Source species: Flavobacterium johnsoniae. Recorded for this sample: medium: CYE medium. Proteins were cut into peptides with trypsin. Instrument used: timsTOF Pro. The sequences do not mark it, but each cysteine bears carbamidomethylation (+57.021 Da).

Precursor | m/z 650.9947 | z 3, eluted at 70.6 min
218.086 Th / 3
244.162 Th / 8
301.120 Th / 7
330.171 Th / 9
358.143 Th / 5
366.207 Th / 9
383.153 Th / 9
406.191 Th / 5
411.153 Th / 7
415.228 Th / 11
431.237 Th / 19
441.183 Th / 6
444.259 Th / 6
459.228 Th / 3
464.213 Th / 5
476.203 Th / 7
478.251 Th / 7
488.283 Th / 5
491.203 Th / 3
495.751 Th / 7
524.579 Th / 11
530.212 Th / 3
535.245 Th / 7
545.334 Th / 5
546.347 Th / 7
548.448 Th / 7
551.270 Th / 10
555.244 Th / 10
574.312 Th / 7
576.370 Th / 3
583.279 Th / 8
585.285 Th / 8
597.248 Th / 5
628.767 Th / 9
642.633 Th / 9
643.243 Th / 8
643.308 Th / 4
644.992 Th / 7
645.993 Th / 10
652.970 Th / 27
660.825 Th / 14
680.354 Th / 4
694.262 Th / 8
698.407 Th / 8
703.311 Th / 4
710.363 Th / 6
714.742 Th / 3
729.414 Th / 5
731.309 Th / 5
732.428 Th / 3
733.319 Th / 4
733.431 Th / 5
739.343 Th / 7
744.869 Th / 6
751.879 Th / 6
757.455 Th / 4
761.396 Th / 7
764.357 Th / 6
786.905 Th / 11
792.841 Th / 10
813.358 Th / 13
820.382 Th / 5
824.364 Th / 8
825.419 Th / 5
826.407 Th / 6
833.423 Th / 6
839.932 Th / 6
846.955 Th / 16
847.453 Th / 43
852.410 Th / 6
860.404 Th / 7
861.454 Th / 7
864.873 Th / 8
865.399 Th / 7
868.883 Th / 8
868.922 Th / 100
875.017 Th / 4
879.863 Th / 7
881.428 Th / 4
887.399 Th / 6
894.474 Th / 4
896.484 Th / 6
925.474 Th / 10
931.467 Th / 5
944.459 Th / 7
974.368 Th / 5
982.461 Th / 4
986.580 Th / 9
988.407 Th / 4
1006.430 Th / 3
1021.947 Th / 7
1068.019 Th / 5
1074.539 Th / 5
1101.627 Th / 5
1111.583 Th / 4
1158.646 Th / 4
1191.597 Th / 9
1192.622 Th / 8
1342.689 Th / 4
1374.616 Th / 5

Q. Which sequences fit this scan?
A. TISETVETTEEWIEKR (confidence 0.99)

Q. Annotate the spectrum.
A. y4 545.334 | y5 2+ 366.207 | y9 1191.597 | y10 2+ 660.825 | y11 2+ 710.363 | y13 2+ 825.419 | y14 2+ 868.922 | y15 2+ 925.474 | y3-NH3 415.228 | y12-H2O 2+ 751.879 | y14-NH3 2+ 860.404 | b9-H2O 944.459 | precursor-H2O 3+ 644.992

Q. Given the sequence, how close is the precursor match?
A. Calculated m/z 650.9933 implies an error of +2.1 ppm.

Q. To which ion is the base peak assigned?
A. The ion y14 2+ gives the peak at m/z 868.922; it corresponds to the last 14 residues (SETVETTEEWIEKR), charge 2+.